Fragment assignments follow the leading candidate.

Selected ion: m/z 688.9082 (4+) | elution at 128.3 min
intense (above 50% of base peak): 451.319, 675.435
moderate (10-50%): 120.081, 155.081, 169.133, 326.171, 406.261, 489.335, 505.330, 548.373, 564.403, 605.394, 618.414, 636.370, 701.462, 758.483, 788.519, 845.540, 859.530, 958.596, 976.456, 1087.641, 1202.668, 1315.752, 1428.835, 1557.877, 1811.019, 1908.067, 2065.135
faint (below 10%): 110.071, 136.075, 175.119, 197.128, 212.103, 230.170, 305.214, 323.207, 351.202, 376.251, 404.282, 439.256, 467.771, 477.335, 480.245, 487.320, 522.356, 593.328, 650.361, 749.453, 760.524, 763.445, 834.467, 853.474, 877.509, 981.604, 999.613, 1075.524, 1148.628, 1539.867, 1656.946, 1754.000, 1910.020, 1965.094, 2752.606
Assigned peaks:
451.319	y1
564.403	y2
701.462	y3
758.483	y4
859.530	y5
958.596	y6
1087.641	y7
1202.668	y8
1315.752	y9
439.256	y9 3+
1428.835	y10
1557.877	y11
1656.946	y12
1754.000	y13
877.509	y13 2+
1811.019	y14
1908.067	y15
1965.094	y16
406.261	b1
505.330	b2
618.414	b3
675.435	b4
788.519	b5
845.540	b6
999.613	b8
593.328	y8-NH3 2+
1539.867	y11-H2O
487.320	b2-H2O
981.604	b8-H2O
477.335	a2
760.524	a5
2752.606	precursor
155.081	int GP
169.133	int PV-CO
197.128	int PV
212.103	int GPG
326.171	int PVE
351.202	int PGPV
480.245	int PGPVE
110.071	Imm-H
305.214	whole tag
Shortlist: {"[+304.2071]-TVLGIGPGPVELIDEVTGHLK[+304.2071]": 0.99}
PTMs: a TMTpro tag on the N-terminus and a TMTpro tag on K21
Calculated monoisotopic mass: 2751.6032 Da
Precursor mass error: +0.2 ppm
Intensity explained: 77%
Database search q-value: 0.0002
Protein match: Peptidyl-tRNA hydrolase 2, mitochondrial (Ptrh2, Q8R2Y8)
Organism: Mus musculus
Order taken from the database: none

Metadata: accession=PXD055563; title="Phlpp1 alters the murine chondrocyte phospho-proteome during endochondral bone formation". Sample species: Mus musculus. Recorded for this sample: material: chondrocytes; extract: total protein (unenriched); fraction: 01. The enzyme used for digestion was trypsin. Run on Orbitrap Fusion Lumos.